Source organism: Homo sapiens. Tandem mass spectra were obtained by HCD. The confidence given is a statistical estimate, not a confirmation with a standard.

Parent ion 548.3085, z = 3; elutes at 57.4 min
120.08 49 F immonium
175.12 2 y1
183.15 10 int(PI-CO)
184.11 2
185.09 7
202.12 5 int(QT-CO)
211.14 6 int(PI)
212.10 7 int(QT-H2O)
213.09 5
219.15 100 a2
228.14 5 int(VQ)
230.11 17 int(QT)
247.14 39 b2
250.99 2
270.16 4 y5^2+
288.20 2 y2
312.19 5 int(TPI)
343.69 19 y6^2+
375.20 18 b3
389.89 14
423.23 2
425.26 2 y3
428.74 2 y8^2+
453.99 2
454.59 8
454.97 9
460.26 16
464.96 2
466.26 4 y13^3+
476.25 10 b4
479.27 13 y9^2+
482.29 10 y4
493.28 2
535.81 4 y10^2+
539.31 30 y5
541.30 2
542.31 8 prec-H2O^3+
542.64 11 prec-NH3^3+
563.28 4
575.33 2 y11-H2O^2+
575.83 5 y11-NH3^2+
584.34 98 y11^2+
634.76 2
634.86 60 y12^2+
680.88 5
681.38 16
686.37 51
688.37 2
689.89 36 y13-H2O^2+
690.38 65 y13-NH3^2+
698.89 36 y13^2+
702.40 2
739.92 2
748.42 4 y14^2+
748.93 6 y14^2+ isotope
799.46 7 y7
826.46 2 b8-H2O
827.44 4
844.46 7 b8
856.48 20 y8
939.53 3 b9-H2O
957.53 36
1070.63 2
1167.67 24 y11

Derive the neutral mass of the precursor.
In daltons, 1641.904, from (m/z − 1.00728) × 3.

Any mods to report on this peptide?
Modifications to report: none.

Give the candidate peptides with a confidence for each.
FVQTPITGIFGGHIR, near certain, 99%